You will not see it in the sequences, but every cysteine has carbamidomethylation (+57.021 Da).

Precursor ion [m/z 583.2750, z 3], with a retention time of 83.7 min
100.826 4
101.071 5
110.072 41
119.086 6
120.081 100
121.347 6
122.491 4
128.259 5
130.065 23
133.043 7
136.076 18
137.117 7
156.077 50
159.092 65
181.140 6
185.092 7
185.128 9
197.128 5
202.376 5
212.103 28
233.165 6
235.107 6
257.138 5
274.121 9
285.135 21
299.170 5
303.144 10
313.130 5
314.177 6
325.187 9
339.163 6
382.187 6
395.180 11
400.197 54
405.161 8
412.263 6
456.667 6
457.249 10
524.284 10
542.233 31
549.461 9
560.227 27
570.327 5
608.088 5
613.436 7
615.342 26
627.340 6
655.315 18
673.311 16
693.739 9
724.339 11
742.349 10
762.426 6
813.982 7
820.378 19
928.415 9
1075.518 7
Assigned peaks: y1 (156.077); y2 (303.144); y3 (400.197); y4 (560.227); y5 (673.311); y6 (820.378); b2 (285.135); b4 (542.233); b5 (655.315); b6 (742.349); b7 (928.415); y3-18 (382.187); b3-18 (395.180); b6-18 (724.339); a2 (257.138); int(LC) (274.121); int(CPF) (405.161); Q immonium (101.071); H immonium (110.072); F immonium (120.081); C(cam) immonium (133.043); W immonium (159.092)
Best candidate: HFQEISWFLCPFH (confidence 0.99)
Formula: C85H110N20O19S | Bonds covered: 10 of 12 | Measured neutral mass: 1746.803 Da

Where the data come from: Taxonomy: Homo sapiens. The sample: extract: diGly (K-epsilon-GG) ubiquitin remnant enrichment; method: triplex SILAC (light/medium/heavy), basic reversed-phase fractionation, Q Exactive; silac mix: light DMSO, medium lenalidomide 1 uM, heavy lenalidomide 10 uM; fraction: 1. Precursors were fragmented using HCD.